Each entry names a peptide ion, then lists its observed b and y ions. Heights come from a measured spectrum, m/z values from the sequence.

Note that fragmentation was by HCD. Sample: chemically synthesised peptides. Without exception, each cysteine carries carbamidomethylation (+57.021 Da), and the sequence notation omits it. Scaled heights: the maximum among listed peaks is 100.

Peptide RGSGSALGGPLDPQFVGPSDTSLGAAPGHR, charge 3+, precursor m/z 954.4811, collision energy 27
<peaks>
175.1190, Intensität 5 "y_1"
312.1779, Intensität 1 "y_2"
343.6826, Intensität 1 "b_8^2"
358.1833, Intensität 1 "b_4"
369.1993, Intensität 1 "y_3"
372.1934, Intensität 2 "b_9^2"
389.7196, Intensität 1 "y_8^2"
420.7198, Intensität 3 "b_10^2"
433.2356, Intensität 1 "y_9^2"
445.2154, Intensität 1 "b_5"
466.2521, Intensität 38 "y_4"
477.2618, Intensität 2 "b_11^2"
483.7594, Intensität 3 "y_10^2"
516.2525, Intensität 5 "b_6"
534.7753, Intensität 13 "b_12^2"
537.2892, Intensität 14 "y_5"
541.2729, Intensität 1 "y_11^2"
583.3016, Intensität 4 "b_13^2"
584.7889, Intensität 1 "y_12^2"
608.3263, Intensität 7 "y_6"
629.3365, Intensität 15 "b_7"
633.3153, Intensität 28 "y_13^2"
647.3309, Intensität 28 "b_14^2"
661.8260, Intensität 43 "y_14^2"
665.3478, Intensität 27 "y_7"
686.3580, Intensität 8 "b_8"
711.3602, Intensität 13 "y_15^2"
720.8651, Intensität 39 "b_15^2"
743.3795, Intensität 14 "b_9"
770.3994, Intensität 11 "b_16^2"
778.4318, Intensität 10 "y_8"
784.8944, Intensität 10 "y_16^2"
798.9101, Intensität 7 "b_17^2"
865.4639, Intensität 10 "y_9"
897.4501, Intensität 52 "y_18^2"
948.4659, Intensität 9 "b_20^2"
953.5163, Intensität 17 "b_11"
966.5115, Intensität 11 "y_10"
998.9898, Intensität 2 "b_21^2"
1042.5059, Intensität 1 "b_22^2"
1060.0320, Intensität 2 "y_21^2"
1068.5432, Intensität 100 "b_12"
1081.5385, Intensität 6 "y_11"
1099.0479, Intensität 1 "b_23^2"
1117.0535, Intensität 2 "y_23^2"
1127.5586, Intensität 1 "b_24^2"
1163.0771, Intensität 2 "b_25^2"
1165.5961, Intensität 1 "b_13"
1168.5706, Intensität 4 "y_12"
1173.5955, Intensität 1 "y_24^2"
1198.5957, Intensität 2 "b_26^2"
1265.6233, Intensität 27 "y_13"
1281.1407, Intensität 1 "y_27^2"
1293.6545, Intensität 11 "b_14"
1322.6448, Intensität 57 "y_14"
1324.6567, Intensität 10 "y_28^2"
1353.1675, Intensität 1 "y_29^2"
1421.7131, Intensität 15 "y_15"
1440.7230, Intensität 8 "b_15"
1539.7914, Intensität 14 "b_16"
1568.7816, Intensität 5 "y_16"
1596.8129, Intensität 9 "b_17"
1696.8402, Intensität 1 "y_17"
1793.8929, Intensität 2 "y_18"
</peaks>

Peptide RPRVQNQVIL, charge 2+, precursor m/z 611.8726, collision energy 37
<peaks>
132.1019, Intensität 10 "y_1"
245.1860, Intensität 17 "y_2"
376.2197, Intensität 40 "b_6^2"
440.2490, Intensität 100 "b_7^2"
489.7832, Intensität 57 "b_8^2"
546.3253, Intensität 20 "b_9^2"
1066.6367, Intensität 17 "y_9"
</peaks>

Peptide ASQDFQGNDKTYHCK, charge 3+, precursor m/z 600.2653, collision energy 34
<peaks>
147.1128, Intensität 33 "y_1"
159.0764, Intensität 48 "b_2"
304.1365, Intensität 3 "y_4^2"
307.1435, Intensität 100 "y_2"
418.7078, Intensität 10 "y_6^2"
444.2024, Intensität 56 "y_3"
476.2213, Intensität 6 "y_7^2"
533.2427, Intensität 5 "y_8^2"
546.2413, Intensität 4 "b_10^2"
549.2303, Intensität 4 "b_5"
561.7535, Intensität 55 "y_9^2"
607.2657, Intensität 28 "y_4"
625.7828, Intensität 21 "y_10^2"
677.2889, Intensität 4 "b_6"
678.2968, Intensität 4 "b_12^2"
699.3170, Intensität 54 "y_11^2"
708.3134, Intensität 42 "y_5"
756.8304, Intensität 68 "y_12^2"
820.8597, Intensität 10 "y_13^2"
836.4083, Intensität 24 "y_6"
864.3757, Intensität 9 "y_14^2"
951.4353, Intensität 11 "y_7"
1065.4781, Intensität 9 "y_8"
1091.4752, Intensität 8 "b_10"
1122.4996, Intensität 47 "y_9"
1250.5582, Intensität 6 "y_10"
</peaks>

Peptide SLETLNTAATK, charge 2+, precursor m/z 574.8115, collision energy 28
<peaks>
147.1128, Intensität 5 "y_1"
201.1234, Intensität 65 "b_2"
248.1605, Intensität 7 "y_2"
319.1976, Intensität 9 "y_3"
330.1660, Intensität 15 "b_3"
359.7083, Intensität 2 "y_7^2"
390.2347, Intensität 7 "y_4"
410.2322, Intensität 1 "y_8^2"
431.2137, Intensität 8 "b_4"
474.7535, Intensität 4 "y_9^2"
491.2824, Intensität 12 "y_5"
544.2977, Intensität 1 "b_5"
605.3253, Intensität 37 "y_6"
718.4094, Intensität 30 "y_7"
819.4570, Intensität 66 "y_8"
948.4996, Intensität 100 "y_9"
</peaks>

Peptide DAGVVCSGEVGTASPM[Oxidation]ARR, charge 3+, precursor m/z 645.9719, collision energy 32
<peaks>
175.1190, Intensität 7 "y_1"
187.0713, Intensität 20 "b_2"
244.0928, Intensität 44 "b_3"
343.1612, Intensität 23 "b_4"
442.2296, Intensität 3 "b_5"
531.2797, Intensität 8 "y_10^2"
624.3117, Intensität 11 "y_12^2"
646.3453, Intensität 26 "y_5"
667.8277, Intensität 36 "y_13^2"
747.8430, Intensität 82 "y_14^2"
797.3773, Intensität 100 "y_15^2"
875.4222, Intensität 17 "y_17^2"
</peaks>

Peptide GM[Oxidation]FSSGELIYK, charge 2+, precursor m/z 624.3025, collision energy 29
<peaks>
147.1128, Intensität 14 "y_1"
205.0641, Intensität 62 "b_2"
310.1761, Intensität 28 "y_2"
352.1326, Intensität 11 "b_3"
423.2602, Intensität 10 "y_3"
439.1646, Intensität 4 "b_4"
522.2740, Intensität 2 "y_9^2"
536.3442, Intensität 8 "y_4"
665.3868, Intensität 4 "y_5"
722.4083, Intensität 20 "y_6"
809.4404, Intensität 37 "y_7"
825.3447, Intensität 2 "b_8"
896.4724, Intensität 62 "y_8"
938.4288, Intensität 2 "b_9"
1043.5408, Intensität 100 "y_9"
</peaks>